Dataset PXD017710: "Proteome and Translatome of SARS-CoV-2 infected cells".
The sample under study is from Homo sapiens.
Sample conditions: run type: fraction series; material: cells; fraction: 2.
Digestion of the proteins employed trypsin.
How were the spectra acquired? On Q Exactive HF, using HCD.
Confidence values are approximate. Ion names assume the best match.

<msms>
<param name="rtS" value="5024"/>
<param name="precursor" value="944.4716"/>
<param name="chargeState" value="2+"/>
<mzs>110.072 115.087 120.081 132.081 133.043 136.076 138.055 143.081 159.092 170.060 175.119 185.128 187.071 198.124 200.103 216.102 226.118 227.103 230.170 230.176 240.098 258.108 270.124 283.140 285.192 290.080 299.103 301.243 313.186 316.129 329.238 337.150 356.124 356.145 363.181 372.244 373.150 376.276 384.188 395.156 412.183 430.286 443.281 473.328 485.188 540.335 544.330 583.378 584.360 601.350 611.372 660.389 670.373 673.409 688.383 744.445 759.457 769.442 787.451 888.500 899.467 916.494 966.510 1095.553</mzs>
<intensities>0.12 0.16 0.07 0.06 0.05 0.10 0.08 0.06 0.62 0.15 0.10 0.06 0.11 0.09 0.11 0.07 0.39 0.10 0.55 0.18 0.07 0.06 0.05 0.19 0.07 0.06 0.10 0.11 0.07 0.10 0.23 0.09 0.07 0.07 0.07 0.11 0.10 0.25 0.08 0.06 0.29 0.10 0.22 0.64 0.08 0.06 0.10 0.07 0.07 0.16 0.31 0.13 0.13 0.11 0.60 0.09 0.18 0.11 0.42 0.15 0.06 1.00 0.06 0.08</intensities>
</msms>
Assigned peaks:
b(1) 329.238
b(2) 430.286
b(3) 544.330
b(4) 601.350
b(5) 688.383
b(6) 787.451
b(7) 916.494
b(5)-18 670.373
b(6)-18 769.442
b(7)-17 899.467
a(1) 301.243
a(5) 660.389
a(6) 759.457
a(7) 888.500
int EGA-18 240.098
int EGA 258.108
int PQG 283.140
int GEW 373.150
int EPQG 412.183
imm(W) 159.092
whole tag 230.170
ID: [TMT6plex]-VTNGSVEPQGEWEGAV
Confidence in the match: 90%
Mods: a TMT 6/10/11-plex tag on the N-terminus | Calculated monoisotopic mass: 1886.9213 Da | Precursor mass error: +3.9 ppm | Cleavages seen: 7 of 15 | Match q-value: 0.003 | Protein: Protein GPR107 (GPR107, Q5VW38) | Measured neutral mass: 1886.929 Da